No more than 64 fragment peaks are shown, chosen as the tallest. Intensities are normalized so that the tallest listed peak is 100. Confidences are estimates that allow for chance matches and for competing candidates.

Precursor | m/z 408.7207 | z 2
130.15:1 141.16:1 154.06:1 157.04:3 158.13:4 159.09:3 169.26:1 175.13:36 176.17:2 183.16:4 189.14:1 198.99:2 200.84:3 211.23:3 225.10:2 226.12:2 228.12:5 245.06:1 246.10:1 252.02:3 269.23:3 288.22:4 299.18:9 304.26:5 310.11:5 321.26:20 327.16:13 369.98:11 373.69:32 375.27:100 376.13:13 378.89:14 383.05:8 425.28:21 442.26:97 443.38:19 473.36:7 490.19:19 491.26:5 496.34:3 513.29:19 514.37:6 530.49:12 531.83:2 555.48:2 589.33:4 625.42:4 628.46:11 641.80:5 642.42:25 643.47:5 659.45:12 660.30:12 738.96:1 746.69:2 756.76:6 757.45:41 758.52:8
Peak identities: 157.04 y_1-H2O; 158.13 y_1-NH3; 175.13 y_1; 211.23 b_2-NH3; 228.12 b_2; 299.18 a_3; 304.26 y_2; 310.11 b_3-NH3; 327.16 b_3; 375.27 y_3; 376.13 y_3 13C; 425.28 b_4-NH3; 442.26 b_4; 443.38 b_4 13C; 490.19 y_4; 491.26 y_4 13C; 496.34 b_5-NH3; 513.29 b_5; 514.37 b_5 13C; 589.33 y_5; 642.42 b_6; 643.47 b_6 13C; 660.30 y_6
Best hit: RAVDAER
How sure: 0.99
Chemical formula: C32H57N13O12 | Bond coverage: 6 of 6 | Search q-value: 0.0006 | Source protein: Ribonuclease R (rnr, O32231) | Location: 606-612

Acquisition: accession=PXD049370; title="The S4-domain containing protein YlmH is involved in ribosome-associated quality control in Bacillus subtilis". Sample from Bacillus subtilis subsp. subtilis str. 168. The study looks for new ribosome rescue factors in Bacillus subtilis and identifies YlmH as a ribosome-associated quality control factor. Proteomics of anti-FLAG pull-downs (YlmH-FLAG, other tagged proteins and an untagged control) confirmed that YlmH co-purifies with 50S ribosomal subunit proteins. Sample details: strain: 168; material: cells; medium: LB; extract: anti-FLAG affinity pull-down, in-gel tryptic digest. The protease used was trypsin. The spectra were recorded on Q Exactive Plus. Expect fragment mass errors of up to 0.5 m/z.